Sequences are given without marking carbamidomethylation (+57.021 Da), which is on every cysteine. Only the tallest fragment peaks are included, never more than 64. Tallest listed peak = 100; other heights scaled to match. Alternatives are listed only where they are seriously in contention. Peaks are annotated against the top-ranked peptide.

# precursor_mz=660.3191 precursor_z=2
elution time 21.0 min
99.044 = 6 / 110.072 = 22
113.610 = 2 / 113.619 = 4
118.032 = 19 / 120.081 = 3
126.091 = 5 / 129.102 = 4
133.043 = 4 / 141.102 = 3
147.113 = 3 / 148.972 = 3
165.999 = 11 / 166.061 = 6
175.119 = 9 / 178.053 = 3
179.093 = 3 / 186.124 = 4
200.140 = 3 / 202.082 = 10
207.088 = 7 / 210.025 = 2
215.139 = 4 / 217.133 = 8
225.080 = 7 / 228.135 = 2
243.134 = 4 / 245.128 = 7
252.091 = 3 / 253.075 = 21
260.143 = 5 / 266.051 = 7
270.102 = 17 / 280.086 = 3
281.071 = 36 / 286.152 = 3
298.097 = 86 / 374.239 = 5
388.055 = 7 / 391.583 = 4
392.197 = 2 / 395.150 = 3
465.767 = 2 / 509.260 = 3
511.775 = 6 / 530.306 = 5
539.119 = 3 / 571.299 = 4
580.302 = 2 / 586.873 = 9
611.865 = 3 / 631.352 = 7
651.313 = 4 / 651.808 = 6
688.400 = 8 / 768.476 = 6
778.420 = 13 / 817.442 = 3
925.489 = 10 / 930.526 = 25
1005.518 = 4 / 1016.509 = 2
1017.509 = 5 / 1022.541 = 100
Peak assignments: imm(H) = 110.072 | imm(F) = 120.081 | imm(K(ac)-NH3) = 126.091 | a1 = 133.043 | y1 = 175.119 | int. GK[+42.0106]-CO = 200.140 | int. PF-CO = 217.133 | int. GK[+42.0106] = 228.135 | int. PF = 245.128 | a2 = 270.102 | b2-H2O = 280.086 | y2-NH3 = 286.152 | b2 = 298.097 | int. PFF = 392.197 | b3 = 395.150 | y8 2+ = 511.775 | y4 = 530.306 | y9-H2O 2+ = 571.299 | y9 2+ = 580.302 | y5 = 631.352 | prec-H2O 2+ = 651.313 | prec-NH3 2+ = 651.808 | y6 = 778.420 | y7 = 925.489 | y8-NH3 = 1005.518 | y8 = 1022.541
Match: CHPFFTGK[+42.0106]QR
Certainty: strong
Monoisotopic mass: 1318.6241 Da
Error: -0.3 ppm
Residues the ladder does not order: G7-Q9

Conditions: Experimental condition: method: data-dependent acquisition. enzyme=trypsin. The data were collected using HCD fragmentation.